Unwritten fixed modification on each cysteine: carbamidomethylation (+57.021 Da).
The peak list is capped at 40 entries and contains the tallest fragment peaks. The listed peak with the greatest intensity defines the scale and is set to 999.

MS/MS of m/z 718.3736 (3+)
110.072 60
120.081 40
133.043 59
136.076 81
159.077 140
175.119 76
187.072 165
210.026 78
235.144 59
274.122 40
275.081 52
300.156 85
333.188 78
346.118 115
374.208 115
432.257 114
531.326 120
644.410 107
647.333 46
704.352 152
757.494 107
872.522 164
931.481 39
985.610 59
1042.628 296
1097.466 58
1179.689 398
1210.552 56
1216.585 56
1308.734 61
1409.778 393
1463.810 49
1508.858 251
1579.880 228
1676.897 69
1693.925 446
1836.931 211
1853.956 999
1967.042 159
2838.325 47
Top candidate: DAICNAVTEHGIDILVVGTR
Match probability: 0.99
Not ruled out: n/a
PTMs: only the fixed ones
Precursor error: +2.0 ppm
Bond coverage: 17 of 19
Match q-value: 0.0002
From protein: Universal stress domain containing protein (ACA1_399900, L8GID1)
Precursor neutral mass: 2152.099 Da
Residues the ladder does not order: D1-A2, G18-T19
Assigned peaks:
- Imm-H, 110.072
- Imm-C(cam), 133.043
- a2, 159.077
- y1, 175.119
- b2, 187.072
- internal IC, 274.122
- internal CN, 275.081
- b3, 300.156
- y3, 333.188
- internal CNA, 346.118
- y4, 432.257
- y5, 531.326
- y6, 644.410
- y7, 757.494
- y8, 872.522
- y9, 985.610
- y10, 1042.628
- y11, 1179.689
- y12, 1308.734
- y13, 1409.778
- y14, 1508.858
- y15, 1579.880
- y16-NH3, 1676.897
- y16, 1693.925
- y17-NH3, 1836.931
- y17, 1853.956
- y18, 1967.042

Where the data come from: Sample: Acanthamoeba castellanii str. Neff. Experimental condition: strain: Neff; material: purified mature cyst walls. Protease for the digest: trypsin.